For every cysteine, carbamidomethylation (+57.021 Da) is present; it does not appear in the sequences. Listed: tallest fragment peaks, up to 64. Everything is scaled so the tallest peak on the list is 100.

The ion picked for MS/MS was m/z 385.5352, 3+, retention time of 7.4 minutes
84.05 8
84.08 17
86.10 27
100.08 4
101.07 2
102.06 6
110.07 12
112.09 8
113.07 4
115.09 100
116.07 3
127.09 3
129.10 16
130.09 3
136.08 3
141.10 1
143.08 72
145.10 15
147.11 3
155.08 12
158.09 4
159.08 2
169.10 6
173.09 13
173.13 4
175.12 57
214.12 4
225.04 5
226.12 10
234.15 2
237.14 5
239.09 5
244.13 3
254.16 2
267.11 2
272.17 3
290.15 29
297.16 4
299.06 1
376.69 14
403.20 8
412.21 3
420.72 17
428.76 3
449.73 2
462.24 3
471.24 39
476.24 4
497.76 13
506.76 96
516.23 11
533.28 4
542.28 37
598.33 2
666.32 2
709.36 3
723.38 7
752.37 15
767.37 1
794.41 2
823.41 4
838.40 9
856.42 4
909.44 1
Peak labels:
y1 +R 175.12
y2 +D 290.15
y7++ 420.72
y8++ +T 471.24
y9++ +A 506.76
y10++ +A 542.28
b2 +AA 143.08
b3 +A 214.12
y1-NH3 158.09
y6-NH3 752.37
y6-NH3++ 376.69
y7-NH3 823.41
y7-NH3++ 412.21
y8-H2O++ 462.24
y9-H2O++ 497.76
y10-H2O++ 533.28
b4-H2O 297.16
a2 115.09
AP-CO internal 141.10
AT-CO internal 145.10
AT-H2O internal 155.08
AP internal 169.10
AT internal 173.09
AAT-H2O internal 226.12
AAT internal 244.13
PR internal 254.16
immonium E-H2O 84.05
immonium E 102.06
immonium R-NH3 112.09
Top candidate: AAATAPRPEDR
Conf.: 99%
PTMs: none
Theoretical neutral mass: 1153.5840 Da
Matched intensity: 77%
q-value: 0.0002
Observed mass: 1153.584 Da
Stretches of unproven order: A5-E9

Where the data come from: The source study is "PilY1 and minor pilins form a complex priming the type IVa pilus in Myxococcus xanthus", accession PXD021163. The sample under study is from Myxococcus xanthus DK 1622. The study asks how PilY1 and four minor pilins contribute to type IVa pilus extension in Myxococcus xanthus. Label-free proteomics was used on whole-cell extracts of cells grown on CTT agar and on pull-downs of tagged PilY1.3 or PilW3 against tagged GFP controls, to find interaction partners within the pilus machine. The sample: strain: DK1622 derivative. Digestion enzyme: trypsin. Instrument of acquisition: Q Exactive.